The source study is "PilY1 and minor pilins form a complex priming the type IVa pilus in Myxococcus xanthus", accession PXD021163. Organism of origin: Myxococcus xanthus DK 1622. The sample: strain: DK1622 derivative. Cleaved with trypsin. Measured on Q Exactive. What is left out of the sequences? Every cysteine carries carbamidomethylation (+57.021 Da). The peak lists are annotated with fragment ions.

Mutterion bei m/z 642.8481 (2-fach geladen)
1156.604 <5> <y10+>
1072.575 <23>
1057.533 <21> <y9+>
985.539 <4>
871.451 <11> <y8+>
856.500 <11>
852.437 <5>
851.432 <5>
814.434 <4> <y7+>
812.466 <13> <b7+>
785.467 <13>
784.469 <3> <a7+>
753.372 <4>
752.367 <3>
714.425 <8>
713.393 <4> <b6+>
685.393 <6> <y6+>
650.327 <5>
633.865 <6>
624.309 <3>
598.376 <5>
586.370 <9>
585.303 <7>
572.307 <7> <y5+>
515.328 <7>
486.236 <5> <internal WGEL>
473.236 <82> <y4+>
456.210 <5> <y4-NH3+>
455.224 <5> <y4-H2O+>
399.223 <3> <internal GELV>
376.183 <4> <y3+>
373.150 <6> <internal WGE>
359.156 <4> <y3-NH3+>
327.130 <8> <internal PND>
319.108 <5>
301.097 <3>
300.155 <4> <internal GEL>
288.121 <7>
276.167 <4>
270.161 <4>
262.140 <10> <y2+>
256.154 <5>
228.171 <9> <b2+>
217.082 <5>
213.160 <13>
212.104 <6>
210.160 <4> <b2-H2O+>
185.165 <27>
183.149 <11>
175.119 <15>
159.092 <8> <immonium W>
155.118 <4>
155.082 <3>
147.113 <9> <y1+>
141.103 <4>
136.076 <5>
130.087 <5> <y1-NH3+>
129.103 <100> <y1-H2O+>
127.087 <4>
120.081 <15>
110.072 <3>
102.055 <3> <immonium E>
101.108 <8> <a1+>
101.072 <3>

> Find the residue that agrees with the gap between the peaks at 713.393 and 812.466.
Peak-to-peak difference 99.073; matches valine (V), residue mass 99.068.

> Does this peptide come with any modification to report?
The answer is no.

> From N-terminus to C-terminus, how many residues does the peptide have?
It contains 11 residues.

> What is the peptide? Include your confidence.
KVWGELVPNDK
Estimated probability: 0.99

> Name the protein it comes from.
DUF2911 domain-containing protein (MXAN_6196, Q1CZ46), residues 61 to 71.